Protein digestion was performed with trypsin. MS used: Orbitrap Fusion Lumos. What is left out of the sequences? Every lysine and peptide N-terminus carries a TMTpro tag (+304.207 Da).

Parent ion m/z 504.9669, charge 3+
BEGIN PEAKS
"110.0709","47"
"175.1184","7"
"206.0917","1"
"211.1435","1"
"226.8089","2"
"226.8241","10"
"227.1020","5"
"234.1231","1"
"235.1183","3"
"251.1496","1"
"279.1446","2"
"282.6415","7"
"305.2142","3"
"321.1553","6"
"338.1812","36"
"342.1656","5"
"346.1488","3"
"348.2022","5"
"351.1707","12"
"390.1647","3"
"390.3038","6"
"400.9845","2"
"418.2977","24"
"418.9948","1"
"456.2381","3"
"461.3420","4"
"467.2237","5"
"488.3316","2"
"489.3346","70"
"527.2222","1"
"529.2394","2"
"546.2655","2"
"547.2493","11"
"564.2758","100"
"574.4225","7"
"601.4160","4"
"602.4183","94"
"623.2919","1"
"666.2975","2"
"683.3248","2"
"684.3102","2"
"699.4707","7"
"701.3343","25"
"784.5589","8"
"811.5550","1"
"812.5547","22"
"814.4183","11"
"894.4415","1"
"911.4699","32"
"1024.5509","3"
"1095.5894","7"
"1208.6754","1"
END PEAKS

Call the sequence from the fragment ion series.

Precursor neutral mass is 1511.879 Da (m/z 504.9669, charge state 3+).

The y ladder begins at 19.018 (water plus a proton) and is read from the C-terminus:
y1 175.1184: +156.1006 = R
y2 338.1812: +163.0628 = Y
y3 467.2237: +129.0425 = E
y4 564.2758: +97.0521 = P
y5 701.3343: +137.0585 = H
y6 814.4183: +113.0840 = L/I
y7 911.4699: +97.0516 = P
y8 1024.5509: +113.0810 = L/I
y9 1095.5894: +71.0385 = A
From the last y ion up to MH+: 417.30 = L/I with the terminal +304.21

b series, N-terminal end first, starting from the mass of a proton (1.007):
b1 418.2977: +417.2904 = L/I with the terminal +304.21
b2 489.3346: +71.0369 = A
b3 602.4183: +113.0837 = L/I
b4 699.4707: +97.0524 = P
b5 812.5547: +113.0840 = L/I

Peptide matched to the spectrum: LALPLHPEYR, computed mass 1511.878 Da. Note that the steps do not separate L from I.

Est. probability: 0.99
Peak assignments:
175.1184	y1
338.1812	y2
467.2237	y3
564.2758	y4
282.6415	y4^2
701.3343	y5
351.1707	y5^2
814.4183	y6
911.4699	y7
456.2381	y7^2
1024.5509	y8
1095.5894	y9
418.2977	b1
489.3346	b2
602.4183	b3
699.4707	b4
812.5547	b5
321.1553	y2-NH3
546.2655	y4-H2O
547.2493	y4-NH3
683.3248	y5-H2O
684.3102	y5-NH3
342.1656	y5-H2O^2
894.4415	y7-NH3
390.3038	a1
461.3420	a2
574.4225	a3
784.5589	a5
211.1435	LP internal
227.1020	PE internal
235.1183	HP internal
251.1496	LH internal
348.2022	PLH internal
390.1647	PEY internal
527.2222	HPEY internal
110.0709	H immonium
305.2142	intact tag